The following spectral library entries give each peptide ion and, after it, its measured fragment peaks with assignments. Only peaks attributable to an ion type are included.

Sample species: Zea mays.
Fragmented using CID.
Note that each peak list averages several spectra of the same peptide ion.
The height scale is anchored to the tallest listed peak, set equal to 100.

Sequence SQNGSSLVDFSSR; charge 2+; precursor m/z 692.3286
349.1729 [24](y(3)) 611.2679 [89](y(5)) 639.8023 [19](y(12)-H2O++) 657.2795 [13](b(7)-NH3) 683.8113 [22](precursor-NH3++)
684.3030 [30](precursor-NH3++ 13C) 710.3391 [88](y(6)) 823.4161 [65](y(7)) 910.4489 [100](y(8)) 997.4838 [43](y(9))
1054.5006 [96](y(10)) 1168.5417 [83](y(11))
Probability: 0.99

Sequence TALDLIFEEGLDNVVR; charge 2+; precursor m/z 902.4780
274.1813 [7](y(2)) 286.1715 [7](b(3)) 373.2487 [6](y(3)) 383.1854 [18](b(4)-H2O) 401.1959 [53](b(4))
413.2303 [6](int. ALDL) 455.2788 [6](int. LDLI) 486.2833 [29](a(5)) 496.2674 [34](b(5)-H2O) 514.2784 [99](b(5))
599.3674 [24](a(6)) 602.3158 [31](y(5)) 609.3504 [26](b(6)-H2O) 627.3606 [85](b(6)) 715.3982 [19](y(6))
756.4158 [12](b(7)-H2O) 772.4191 [69](y(7)) 816.4244 [10](y(14)++) 885.4572 [8](b(8)-H2O) 893.4593 [12](precursor-H2O++)
893.9581 [14](precursor-NH3++) 1012.4953 [5](y(9)-H2O) 1030.5015 [62](y(9)) 1089.5312 [7](b(10)) 1160.5513 [5](y(10)-NH3)
1177.5685 [100](y(10)) 1202.6158 [5](b(11)) 1290.6537 [30](y(11)) 1403.7384 [5](y(12)) 1404.7383 [6](y(12) 13C)
Probability: 0.99